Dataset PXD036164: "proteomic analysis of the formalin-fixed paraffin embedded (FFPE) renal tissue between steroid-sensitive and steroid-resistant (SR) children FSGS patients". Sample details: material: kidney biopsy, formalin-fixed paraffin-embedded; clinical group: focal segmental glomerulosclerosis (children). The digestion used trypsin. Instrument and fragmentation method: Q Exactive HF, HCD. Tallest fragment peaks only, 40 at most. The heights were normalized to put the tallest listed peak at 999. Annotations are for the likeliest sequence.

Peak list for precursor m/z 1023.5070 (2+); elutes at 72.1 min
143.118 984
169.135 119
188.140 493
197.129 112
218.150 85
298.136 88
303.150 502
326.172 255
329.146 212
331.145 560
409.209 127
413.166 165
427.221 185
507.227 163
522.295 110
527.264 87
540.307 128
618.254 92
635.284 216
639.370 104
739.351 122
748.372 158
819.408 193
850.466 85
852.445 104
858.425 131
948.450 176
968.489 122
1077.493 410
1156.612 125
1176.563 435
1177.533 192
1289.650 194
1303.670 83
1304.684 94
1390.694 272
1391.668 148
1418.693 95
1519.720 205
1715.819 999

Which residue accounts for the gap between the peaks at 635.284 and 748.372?
The spacing of 113.088 matches leucine or isoleucine (L/I), whose residue mass is 113.084.

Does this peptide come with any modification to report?
Yes, record carbamidomethylation on the N-terminus, carbamidomethylation on C2 and carbamidomethylation on C14.

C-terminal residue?
It is lysine (K).

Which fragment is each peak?
y4 = 507.227 | y5 = 635.284 | y6 = 748.372 | y7 = 819.408 | y8 = 948.450 | y9 = 1077.493 | y10 = 1176.563 | y11 = 1289.650 | y12 = 1390.694 | y13 = 1519.720 | y15 2+ = 858.425 | b2 = 331.145 | b4 = 527.264 | y5-NH3 = 618.254 | b6-H2O = 739.351 | a1 = 143.118 | a2 = 303.150 | internal PV-CO = 169.135 | internal PV = 197.129 | internal PVE = 326.172 | internal PVET = 427.221 | internal PVETL = 540.307 | internal PVETLV = 639.370

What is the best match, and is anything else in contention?
1. (+57.02)-IC(+57.02)PVETLVEEAIQC(+57.02)AEK (strong)

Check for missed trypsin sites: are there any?
None present.